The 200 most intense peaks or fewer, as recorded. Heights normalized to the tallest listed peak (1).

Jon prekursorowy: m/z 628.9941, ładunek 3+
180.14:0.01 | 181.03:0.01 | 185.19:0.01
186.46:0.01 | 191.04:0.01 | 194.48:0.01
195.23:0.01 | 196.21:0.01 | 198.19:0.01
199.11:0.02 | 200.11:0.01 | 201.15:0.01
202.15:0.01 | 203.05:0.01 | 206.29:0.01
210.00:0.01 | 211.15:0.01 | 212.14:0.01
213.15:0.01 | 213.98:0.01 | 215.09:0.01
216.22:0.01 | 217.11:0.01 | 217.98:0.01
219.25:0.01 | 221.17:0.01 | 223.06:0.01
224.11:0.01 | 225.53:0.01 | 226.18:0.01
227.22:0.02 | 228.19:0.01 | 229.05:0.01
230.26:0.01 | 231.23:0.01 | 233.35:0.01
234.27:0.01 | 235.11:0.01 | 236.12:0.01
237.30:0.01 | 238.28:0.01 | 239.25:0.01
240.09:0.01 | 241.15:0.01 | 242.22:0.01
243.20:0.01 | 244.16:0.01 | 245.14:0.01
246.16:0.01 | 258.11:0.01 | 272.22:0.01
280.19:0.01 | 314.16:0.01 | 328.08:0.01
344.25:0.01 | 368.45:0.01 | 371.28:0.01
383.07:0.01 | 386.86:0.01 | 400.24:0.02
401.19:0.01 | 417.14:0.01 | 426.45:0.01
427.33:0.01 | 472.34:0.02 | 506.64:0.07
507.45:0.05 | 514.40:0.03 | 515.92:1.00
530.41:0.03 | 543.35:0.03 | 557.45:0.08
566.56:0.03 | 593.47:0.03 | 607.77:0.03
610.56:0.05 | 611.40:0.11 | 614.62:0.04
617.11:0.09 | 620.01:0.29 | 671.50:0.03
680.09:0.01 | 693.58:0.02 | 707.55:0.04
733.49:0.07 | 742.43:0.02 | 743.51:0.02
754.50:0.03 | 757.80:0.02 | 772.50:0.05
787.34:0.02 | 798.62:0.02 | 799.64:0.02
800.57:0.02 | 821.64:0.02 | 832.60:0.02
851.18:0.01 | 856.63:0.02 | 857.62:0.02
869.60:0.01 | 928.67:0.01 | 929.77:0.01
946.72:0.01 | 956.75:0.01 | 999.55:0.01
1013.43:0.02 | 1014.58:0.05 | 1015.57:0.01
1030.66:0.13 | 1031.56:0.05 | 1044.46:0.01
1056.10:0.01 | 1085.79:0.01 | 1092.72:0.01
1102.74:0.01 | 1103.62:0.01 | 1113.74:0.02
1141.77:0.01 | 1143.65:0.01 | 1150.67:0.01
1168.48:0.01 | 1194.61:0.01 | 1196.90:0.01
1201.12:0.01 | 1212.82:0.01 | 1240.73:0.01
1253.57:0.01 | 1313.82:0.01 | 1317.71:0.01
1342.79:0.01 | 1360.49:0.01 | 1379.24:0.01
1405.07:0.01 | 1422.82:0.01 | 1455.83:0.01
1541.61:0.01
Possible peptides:
* R[Label:13C(6)15N(4)]LNDYDLNVTQATVSR[Label:13C(6)15N(4)] [0.90]
Modified residues: a heavy SILAC label on R1 and a heavy SILAC label on R16 | Precursor error: +0.0 ppm | Explained intensity: 13% | Bond coverage: 6 of 15 | Source protein: Arginine repressor (argR, A6QH66) | Taxon: Staphylococcus aureus | Order taken from the database: R1-D6, L7-N8, T13-R16
Assignments: 472.34: y4 | 543.35: y5 | 557.45: b9^2 | 671.50: y6 | 707.55: b12^2 | 754.50: y7-H2O | 772.50: y7 | 787.34: b6 | 798.62: b14-H2O^2 | 1014.58: b8 | 1015.57: b8 13C | 1113.74: b9

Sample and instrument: Species of origin: Staphylococcus aureus subsp. aureus str. Newman. Sample details: strain: Newman; material: cells; medium: chemically defined medium without methionine; treatment: methionine addition after methionine deprivation; dose: 10 mM methionine. The digestion used trypsin. Low-resolution MS/MS; allow 0.5 m/z on fragment masses.